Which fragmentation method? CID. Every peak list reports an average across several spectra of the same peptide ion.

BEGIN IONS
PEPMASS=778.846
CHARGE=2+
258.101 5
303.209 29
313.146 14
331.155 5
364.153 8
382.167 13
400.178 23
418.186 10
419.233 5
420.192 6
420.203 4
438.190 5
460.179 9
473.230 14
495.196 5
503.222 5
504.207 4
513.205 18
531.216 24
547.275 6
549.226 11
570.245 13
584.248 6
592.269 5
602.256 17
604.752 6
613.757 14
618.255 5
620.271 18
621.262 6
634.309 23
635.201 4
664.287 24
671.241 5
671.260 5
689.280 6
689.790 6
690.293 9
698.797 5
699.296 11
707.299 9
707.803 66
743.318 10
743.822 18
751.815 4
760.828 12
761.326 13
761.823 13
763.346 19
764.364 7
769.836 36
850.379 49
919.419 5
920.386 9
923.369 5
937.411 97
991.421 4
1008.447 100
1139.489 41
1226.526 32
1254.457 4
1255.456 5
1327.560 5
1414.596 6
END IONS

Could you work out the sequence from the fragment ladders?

Precursor neutral mass is 1555.677 Da (m/z 778.846, charge state 2+).

y ladder (C-terminus first), start = water + proton (19.018):
y2 303.209: +284.191 = a gap consistent with K + R
y4 547.275: +244.066 = a gap consistent with D + E
y5 634.309: +87.034 = S
y6 763.346: +129.037 = E
y7 850.379: +87.033 = S
y8 937.411: +87.032 = S
y9 1008.447: +71.036 = A
y10 1139.489: +131.042 = M
y11 1226.526: +87.037 = S
y12 1327.560: +101.034 = T
y13 1414.596: +87.036 = S
Delta mass, final y ion to intact peptide (MH+): 142.09 = maybe A + A

Here is the b series, read from the N-terminus and starting from a proton (1.007):
b? 331.155: +330.148 = a gap, left open
b? 418.186: +87.031 = S
b? 549.226: +131.040 = M
b? 620.271: +71.045 = A
b? 707.299: +87.028 = S
b? 923.369: +216.070 = a gap consistent with D + T, or E + S
b? 1254.457: +331.088 = a gap, left open
Step from the final b ion to the whole peptide (MH+ - H2O): 284.22 = a gap, left open

Putting the steps together: <142.09>STSMASSES<244.066><284.191>. This is not a full sequence.

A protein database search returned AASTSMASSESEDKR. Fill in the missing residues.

142.09 = AA (calculated 142.074)
244.066 = ED (calculated 244.070)
284.191 = KR (calculated 284.196)
Total: 1555.678 Da calculated, 1555.677 Da from the precursor.

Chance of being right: 0.99
Peak assignments:
303.209	y2
313.146	b4-H2O
331.155	b4
400.178	b5-H2O
418.186	b5
531.216	b6-H2O
547.275	y4
549.226	b6
570.245	y10++
592.269	a7
602.256	b7-H2O
604.752	y11-H2O++
613.757	y11++
620.271	b7
634.309	y5
664.287	y12++
689.280	b8-H2O
698.797	y13-H2O++
699.296	y13-NH3++
707.299	b8
707.803	y13++
743.318	y14++
743.822	y14++ M+1
763.346	y6
769.836	p-H2O++
850.379	y7
920.386	y8-NH3
923.369	b10
937.411	y8
991.421	y9-NH3
1008.447	y9
1139.489	y10
1226.526	y11
1254.457	b13
1255.456	b13 M+1
1327.560	y12
1414.596	y13